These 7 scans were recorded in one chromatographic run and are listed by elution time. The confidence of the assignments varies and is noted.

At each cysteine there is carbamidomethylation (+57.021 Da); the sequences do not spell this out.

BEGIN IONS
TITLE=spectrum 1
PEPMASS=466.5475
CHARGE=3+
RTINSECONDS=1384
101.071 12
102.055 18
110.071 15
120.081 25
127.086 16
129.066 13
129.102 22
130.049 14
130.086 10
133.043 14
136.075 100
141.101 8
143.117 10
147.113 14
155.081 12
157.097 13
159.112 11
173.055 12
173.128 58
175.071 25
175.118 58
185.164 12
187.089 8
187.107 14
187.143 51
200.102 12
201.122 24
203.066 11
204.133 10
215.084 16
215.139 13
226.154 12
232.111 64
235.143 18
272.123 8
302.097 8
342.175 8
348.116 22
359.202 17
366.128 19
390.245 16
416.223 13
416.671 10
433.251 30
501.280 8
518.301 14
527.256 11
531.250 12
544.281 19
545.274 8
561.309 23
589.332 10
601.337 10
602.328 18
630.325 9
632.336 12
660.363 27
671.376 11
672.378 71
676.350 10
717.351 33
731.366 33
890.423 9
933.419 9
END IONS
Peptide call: unknown

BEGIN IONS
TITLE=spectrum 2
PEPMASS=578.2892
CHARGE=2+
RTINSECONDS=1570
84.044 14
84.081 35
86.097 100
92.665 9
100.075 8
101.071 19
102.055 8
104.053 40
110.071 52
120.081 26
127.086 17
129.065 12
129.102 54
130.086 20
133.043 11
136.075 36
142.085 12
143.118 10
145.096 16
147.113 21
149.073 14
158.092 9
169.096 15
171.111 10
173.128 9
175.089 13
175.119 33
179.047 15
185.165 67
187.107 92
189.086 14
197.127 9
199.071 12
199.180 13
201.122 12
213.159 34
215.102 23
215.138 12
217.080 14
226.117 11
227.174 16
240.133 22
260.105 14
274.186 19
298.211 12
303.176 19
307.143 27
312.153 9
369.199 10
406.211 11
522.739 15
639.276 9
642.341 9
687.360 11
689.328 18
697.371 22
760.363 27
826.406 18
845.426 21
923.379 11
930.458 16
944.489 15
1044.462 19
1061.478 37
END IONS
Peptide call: DTLENTIGHR, probability 75%
Peak assignments: 84.04: Imm-E-H2O, 86.10: Imm-L/I, 102.06: Imm-E, 110.07: Imm-H, 158.09: y1-NH3, 175.12: y1, 189.09: a2, 199.07: b2-H2O, 217.08: b2, 312.15: b3-H2O, 369.20: y3, 697.37: y6, 826.41: y7

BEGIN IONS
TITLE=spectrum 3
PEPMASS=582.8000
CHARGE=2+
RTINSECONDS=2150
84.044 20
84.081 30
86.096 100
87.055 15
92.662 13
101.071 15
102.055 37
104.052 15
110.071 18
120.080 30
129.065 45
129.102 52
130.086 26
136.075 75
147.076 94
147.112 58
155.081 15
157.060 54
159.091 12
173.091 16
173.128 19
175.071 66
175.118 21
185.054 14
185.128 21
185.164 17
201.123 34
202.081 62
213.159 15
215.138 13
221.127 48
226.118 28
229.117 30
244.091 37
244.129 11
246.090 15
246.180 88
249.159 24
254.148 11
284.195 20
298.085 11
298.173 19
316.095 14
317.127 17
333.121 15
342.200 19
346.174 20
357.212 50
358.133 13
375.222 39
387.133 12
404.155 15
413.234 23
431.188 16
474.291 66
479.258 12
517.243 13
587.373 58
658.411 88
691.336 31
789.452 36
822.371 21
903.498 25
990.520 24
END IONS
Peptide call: SSSNMAIVEVK, probability 99%
Precursor mass error: -0.2 ppm | Bonds covered: 9 of 10
Peak assignments: 84.04: Imm-E-H2O, 84.08: Imm-K-NH3, 86.10: Imm-L/I, 87.06: Imm-N, 102.06: Imm-E, 104.05: Imm-M, 129.10: y1-H2O, 130.09: y1-NH3, 147.08: a2, 147.11: y1, 157.06: b2-H2O, 175.07: b2, 185.13: internal AI, 185.16: internal IV-CO, 201.12: internal VE-CO, 202.08: internal SN, 213.16: internal IV, 229.12: internal VE, 244.09: b3-H2O, 246.09: internal NM, 246.18: y2, 284.20: internal AIV, 317.13: internal NMA, 333.12: internal SNM, 342.20: internal IVE, 357.21: y3-H2O, 358.13: b4-H2O, 375.22: y3, 404.16: internal SNMA, 474.29: y4, 587.37: y5, 658.41: y6, 789.45: y7, 903.50: y8, 990.52: y9

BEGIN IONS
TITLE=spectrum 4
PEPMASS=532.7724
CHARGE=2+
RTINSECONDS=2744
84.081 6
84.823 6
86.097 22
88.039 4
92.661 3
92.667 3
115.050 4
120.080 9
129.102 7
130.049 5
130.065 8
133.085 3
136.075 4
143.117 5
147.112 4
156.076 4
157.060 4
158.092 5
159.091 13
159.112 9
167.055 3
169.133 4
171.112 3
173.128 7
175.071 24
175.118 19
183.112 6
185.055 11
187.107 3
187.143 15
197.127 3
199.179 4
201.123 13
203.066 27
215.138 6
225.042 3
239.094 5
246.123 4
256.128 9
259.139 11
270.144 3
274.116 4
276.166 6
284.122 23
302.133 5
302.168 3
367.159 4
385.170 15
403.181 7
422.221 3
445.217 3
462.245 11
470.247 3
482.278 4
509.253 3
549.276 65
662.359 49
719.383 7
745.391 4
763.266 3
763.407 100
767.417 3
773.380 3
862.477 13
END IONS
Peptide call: SDVDLMRTK, probability 85%
Precursor mass error: -2.8 ppm | Bonds covered: 3 of 8
Peak assignments: 84.08: Imm-K-NH3, 86.10: Imm-L/I, 88.04: Imm-D, 129.10: y1-H2O, 147.11: y1, 175.07: a2, 185.06: b2-H2O, 203.07: b2, 284.12: b3-H2O, 302.13: b3, 745.39: y6-H2O, 763.41: y6, 862.48: y7

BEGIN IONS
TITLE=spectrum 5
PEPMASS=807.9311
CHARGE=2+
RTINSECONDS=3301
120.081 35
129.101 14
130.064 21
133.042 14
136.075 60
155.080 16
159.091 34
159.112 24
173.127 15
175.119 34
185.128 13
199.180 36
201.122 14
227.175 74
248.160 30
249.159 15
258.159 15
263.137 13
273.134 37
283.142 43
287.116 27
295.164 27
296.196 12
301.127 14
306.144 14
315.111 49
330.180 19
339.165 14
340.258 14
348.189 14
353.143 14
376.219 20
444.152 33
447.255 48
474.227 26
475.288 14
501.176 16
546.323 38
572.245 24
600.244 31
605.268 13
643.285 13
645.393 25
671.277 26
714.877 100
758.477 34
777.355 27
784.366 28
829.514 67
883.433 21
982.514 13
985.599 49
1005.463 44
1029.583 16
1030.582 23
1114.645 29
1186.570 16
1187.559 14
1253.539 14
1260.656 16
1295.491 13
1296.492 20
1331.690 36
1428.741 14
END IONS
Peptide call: SVPGCEGVALVVAQTK, probability 99%
Precursor mass error: +1.8 ppm | Bonds covered: 11 of 15
Peak assignments: 129.10: y1-H2O, 133.04: Imm-C(cam), 159.11: a2, 248.16: y2, 315.11: internal PGC, 376.22: y3, 444.15: internal PGCE, 447.26: y4, 501.18: internal PGCEG, 546.32: y5, 600.24: internal PGCEGV, 645.39: y6, 714.88: y14²⁺, 758.48: y7, 829.51: y8, 985.60: y10, 1114.65: y11, 1331.69: y13, 1428.74: y14

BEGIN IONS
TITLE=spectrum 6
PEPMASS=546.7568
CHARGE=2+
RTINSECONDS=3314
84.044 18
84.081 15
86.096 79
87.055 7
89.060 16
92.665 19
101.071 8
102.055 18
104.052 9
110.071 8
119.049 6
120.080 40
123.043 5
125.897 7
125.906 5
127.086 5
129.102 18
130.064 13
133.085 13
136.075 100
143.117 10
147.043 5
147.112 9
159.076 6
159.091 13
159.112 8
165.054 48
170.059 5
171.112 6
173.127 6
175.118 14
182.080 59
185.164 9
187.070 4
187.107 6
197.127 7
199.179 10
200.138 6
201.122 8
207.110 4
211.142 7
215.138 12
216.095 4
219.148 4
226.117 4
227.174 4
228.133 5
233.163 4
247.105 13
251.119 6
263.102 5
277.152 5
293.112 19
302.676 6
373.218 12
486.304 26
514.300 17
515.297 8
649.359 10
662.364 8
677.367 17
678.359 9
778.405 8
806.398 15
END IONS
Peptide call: no reliable match

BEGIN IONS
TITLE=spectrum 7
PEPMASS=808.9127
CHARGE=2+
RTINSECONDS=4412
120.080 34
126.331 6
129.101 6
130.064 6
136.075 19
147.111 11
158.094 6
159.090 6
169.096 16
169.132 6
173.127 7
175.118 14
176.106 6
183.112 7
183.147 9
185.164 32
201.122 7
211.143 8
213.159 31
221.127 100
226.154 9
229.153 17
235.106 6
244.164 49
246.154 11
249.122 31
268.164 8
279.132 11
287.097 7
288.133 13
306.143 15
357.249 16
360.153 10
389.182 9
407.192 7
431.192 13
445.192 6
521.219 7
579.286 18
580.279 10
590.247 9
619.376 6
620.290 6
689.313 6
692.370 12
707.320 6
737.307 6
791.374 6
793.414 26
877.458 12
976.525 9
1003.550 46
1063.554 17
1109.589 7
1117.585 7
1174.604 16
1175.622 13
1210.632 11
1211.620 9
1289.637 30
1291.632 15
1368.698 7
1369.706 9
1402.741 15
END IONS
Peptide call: TFGTFSVEEYVLPK, probability 99%
Precursor mass error: -1.6 ppm | Bonds covered: 10 of 13
Peak assignments: 120.08: Imm-F, 129.10: y1-H2O, 136.08: Imm-Y, 147.11: y1, 221.13: a2, 226.15: y2-H2O, 244.16: y2, 249.12: b2, 288.13: b3-H2O, 306.14: b3, 357.25: y3, 389.18: b4-H2O, 407.19: b4, 445.19: internal SVEE, 521.22: internal VEEY, 619.38: y5, 877.46: y7, 976.53: y8, 1063.55: y9, 1210.63: y10, 1368.70: y12, 1369.71: y12 M+1

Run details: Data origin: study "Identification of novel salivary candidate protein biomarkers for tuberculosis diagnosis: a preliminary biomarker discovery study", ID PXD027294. Sample: Homo sapiens. Sample details: material: saliva. Protease used: trypsin. The mass spectrometer used was Q Exactive, with HCD as the fragmentation method.